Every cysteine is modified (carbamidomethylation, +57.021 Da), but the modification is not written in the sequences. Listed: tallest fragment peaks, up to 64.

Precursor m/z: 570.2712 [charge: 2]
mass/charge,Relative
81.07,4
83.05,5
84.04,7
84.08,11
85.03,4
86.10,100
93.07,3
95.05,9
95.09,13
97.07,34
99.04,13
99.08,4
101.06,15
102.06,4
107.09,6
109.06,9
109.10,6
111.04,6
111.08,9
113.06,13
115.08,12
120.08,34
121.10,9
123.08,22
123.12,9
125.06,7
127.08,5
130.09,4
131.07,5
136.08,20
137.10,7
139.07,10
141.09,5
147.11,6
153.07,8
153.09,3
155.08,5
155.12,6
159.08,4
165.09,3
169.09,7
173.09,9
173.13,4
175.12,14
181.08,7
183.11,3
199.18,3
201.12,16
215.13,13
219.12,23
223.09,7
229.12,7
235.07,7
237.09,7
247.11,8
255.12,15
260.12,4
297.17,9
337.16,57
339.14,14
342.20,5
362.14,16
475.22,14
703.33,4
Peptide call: M(+15.99)VDILDISM(+15.99)A
Est. probability: 0.98
Could also be: -
Formula: C47H82N10O18S2 | Monoisotopic mass: 1138.5250 Da | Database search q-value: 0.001 | From protein: DUF4469 domain-containing protein (CDV28_14011, A0A521FZ95) | Protein positions: 348-357 | Order not fixed by the main ion series: M1-V2, L5-D6, I7-S8, M9-A10
Fragment assignments:
86.10: imm. L/I
219.12: a2
362.14: b3
475.22: b4
173.09: y2-CH4SO
247.11: b2
237.09: y2
342.20: internal DIL
260.12: y3-CH4SO
703.33: b6
183.11: b2-CH4SO

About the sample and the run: The sample material stems from Candidatus Electronema. Conditions of this sample: material: freshwater sediment enrichment lysate. Protein digestion was performed with trypsin. Spectrometer: Q Exactive. The peak lists were processed by MaxQuant, which moves fragments of known charge to their 1+ m/z.